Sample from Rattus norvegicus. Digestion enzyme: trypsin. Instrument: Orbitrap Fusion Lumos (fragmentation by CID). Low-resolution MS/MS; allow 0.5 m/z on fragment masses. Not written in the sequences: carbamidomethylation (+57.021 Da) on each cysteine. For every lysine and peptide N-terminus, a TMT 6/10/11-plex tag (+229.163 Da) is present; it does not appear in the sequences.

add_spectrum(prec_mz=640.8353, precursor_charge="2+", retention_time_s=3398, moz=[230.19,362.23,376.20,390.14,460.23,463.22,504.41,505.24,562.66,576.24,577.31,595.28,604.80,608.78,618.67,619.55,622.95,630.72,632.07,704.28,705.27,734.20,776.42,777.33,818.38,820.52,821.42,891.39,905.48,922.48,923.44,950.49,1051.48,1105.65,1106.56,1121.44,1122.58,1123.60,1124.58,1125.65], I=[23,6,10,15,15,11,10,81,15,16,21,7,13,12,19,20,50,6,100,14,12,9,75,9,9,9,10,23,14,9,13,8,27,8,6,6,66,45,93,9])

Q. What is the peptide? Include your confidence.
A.
- CDAQNSK [confident]

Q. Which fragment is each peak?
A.
362.23	a1
376.20	y1
390.14	b1
463.22	y2
505.24	b2
576.24	b3
577.31	y3
632.07	prec-H2O++
704.28	b4
776.42	y5
777.33	y5 isotope
818.38	b5
891.39	y6
905.48	b6

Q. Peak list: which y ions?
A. y1, y2, y3, y5 and y6.

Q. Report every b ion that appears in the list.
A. b1, b2, b3, b4, b5 and b6.

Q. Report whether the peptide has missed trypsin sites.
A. Count: 0.